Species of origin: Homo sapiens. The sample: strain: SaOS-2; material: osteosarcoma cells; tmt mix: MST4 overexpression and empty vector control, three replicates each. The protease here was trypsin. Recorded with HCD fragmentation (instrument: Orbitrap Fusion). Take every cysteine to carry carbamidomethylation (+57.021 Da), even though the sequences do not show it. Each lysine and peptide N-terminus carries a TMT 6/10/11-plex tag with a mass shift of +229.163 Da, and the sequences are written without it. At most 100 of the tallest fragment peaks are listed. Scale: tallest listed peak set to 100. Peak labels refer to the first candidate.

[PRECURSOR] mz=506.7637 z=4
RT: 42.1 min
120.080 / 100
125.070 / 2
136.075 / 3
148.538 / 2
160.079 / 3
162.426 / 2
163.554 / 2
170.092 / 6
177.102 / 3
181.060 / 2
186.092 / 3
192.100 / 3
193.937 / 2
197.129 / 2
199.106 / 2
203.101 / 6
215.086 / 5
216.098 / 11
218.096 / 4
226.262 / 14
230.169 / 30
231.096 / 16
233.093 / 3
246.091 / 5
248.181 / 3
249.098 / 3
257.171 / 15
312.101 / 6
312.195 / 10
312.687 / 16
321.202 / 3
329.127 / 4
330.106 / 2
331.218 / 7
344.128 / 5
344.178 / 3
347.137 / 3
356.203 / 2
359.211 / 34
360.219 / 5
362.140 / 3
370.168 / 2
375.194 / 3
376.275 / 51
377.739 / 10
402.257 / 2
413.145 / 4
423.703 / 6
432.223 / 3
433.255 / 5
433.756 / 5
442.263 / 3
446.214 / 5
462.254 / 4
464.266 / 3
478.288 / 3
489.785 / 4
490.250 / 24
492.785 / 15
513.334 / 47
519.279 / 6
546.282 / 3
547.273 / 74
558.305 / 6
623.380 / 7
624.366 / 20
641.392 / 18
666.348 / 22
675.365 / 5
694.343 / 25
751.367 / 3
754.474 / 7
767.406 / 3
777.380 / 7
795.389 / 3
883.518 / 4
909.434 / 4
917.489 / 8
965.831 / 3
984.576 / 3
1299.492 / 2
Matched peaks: 376.275 = y1, 513.334 = y2, 257.171 = y2++, 641.392 = y3, 321.202 = y3++, 754.474 = y4, 377.739 = y4++, 883.518 = y5, 442.263 = y5++, 984.576 = y6, 492.785 = y6++, 558.305 = y7++, 359.211 = b1, 490.250 = b2, 547.273 = b3, 694.343 = b4, 795.389 = b5, 909.434 = b6, 623.380 = y3-H2O, 624.366 = y3-NH3, 312.687 = y3-NH3++, 433.255 = y5-H2O++, 777.380 = b5-H2O, 331.218 = a1, 462.254 = a2, 519.279 = a3, 666.348 = a4, 203.101 = int TE-CO, 215.086 = int MT-H2O, 216.098 = int TN, 218.096 = int NM-CO, 231.096 = int TE, 233.093 = int MT, 246.091 = int NM, 329.127 = int TNM-H2O, 344.128 = int MTE-H2O, 347.137 = int TNM, 362.140 = int MTE, 120.080 = immonium F, 230.169 = intact tag
Candidate sequences:
- EMGFTNMTEIQHK: 99%
PTMs: only the fixed ones | Backbone bonds with an ion: 12 of 12 | Protein: ATP-dependent RNA helicase DDX18 (DDX18, Q9NVP1) | Residues: 196-208 | Order not fixed by the main ion series: none